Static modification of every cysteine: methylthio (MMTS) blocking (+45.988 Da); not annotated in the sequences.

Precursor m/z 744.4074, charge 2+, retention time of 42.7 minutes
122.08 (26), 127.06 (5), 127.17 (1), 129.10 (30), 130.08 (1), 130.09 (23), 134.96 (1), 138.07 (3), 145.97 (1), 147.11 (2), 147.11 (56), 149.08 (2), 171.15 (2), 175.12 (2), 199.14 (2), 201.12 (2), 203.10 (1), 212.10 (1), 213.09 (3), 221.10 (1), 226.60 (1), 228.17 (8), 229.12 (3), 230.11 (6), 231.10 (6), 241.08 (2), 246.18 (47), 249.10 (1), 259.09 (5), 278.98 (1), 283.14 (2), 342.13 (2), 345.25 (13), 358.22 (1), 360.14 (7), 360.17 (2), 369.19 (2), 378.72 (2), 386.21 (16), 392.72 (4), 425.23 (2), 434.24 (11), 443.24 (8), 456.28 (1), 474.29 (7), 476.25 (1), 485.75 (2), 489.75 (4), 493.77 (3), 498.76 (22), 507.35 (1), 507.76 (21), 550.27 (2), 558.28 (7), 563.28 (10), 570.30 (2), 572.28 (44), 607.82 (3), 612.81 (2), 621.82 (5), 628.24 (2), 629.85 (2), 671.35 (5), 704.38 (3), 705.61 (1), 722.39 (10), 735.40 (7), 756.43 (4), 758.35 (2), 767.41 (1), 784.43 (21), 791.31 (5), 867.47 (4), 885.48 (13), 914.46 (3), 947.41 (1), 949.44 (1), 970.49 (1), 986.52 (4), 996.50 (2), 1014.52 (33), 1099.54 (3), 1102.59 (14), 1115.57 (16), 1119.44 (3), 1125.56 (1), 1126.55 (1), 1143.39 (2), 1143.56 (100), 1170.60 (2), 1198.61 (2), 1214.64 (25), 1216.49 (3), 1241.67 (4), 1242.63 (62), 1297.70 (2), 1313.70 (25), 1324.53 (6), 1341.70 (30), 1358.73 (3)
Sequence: TQRPSTLTEEVVK (secure, 99%)
Formula: C63H110N18O23
Calculated mass: 1486.7991 Da
Bond coverage: 10 of 12
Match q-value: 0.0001
Precursor neutral mass: 1486.800 Da
Stretches of unproven order: T1-Q2, P4-S5
Assigned peaks:
mz,ion
129.10,y1-H2O
130.09,y1-NH3
147.11,y1
171.15,VV-CO internal
199.14,VV internal
201.12,EV-CO internal
203.10,TE-CO internal
212.10,b2-H2O
213.09,b2-NH3
228.17,y2-H2O
229.12,EV internal
230.11,b2
231.10,TE internal
241.08,EE-H2O internal
246.18,y2
259.09,EE internal
342.13,TEE-H2O internal
345.25,y3
358.22,a3
360.14,TEE internal
369.19,b3-NH3
386.21,b3
392.72,b7^2+
434.24,b8-H2O^2+
443.24,b8^2+
456.28,y4-H2O
474.29,y4
498.76,b9-H2O^2+
507.76,b9^2+
563.28,b10-H2O^2+
570.30,b5
572.28,b10^2+
612.81,b11-H2O^2+
621.82,b11^2+
629.85,y11^2+
671.35,b6
704.38,y6
735.40,precursor-H2O^2+
756.43,a7
767.41,b7-NH3
784.43,b7
867.47,b8-H2O
885.48,b8
986.52,a9
996.50,b9-H2O
1014.52,b9
1102.59,y10
1115.57,a10
1125.56,b10-H2O
1126.55,b10-NH3
1143.56,b10
1214.64,a11
1241.67,y11-NH3
1242.63,b11
1313.70,a12
1341.70,b12

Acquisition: Material from Marchantia polymorpha was analysed. Proteolysis: trypsin. Fragmentation by HCD; spectra measured on Orbitrap Exploris 480.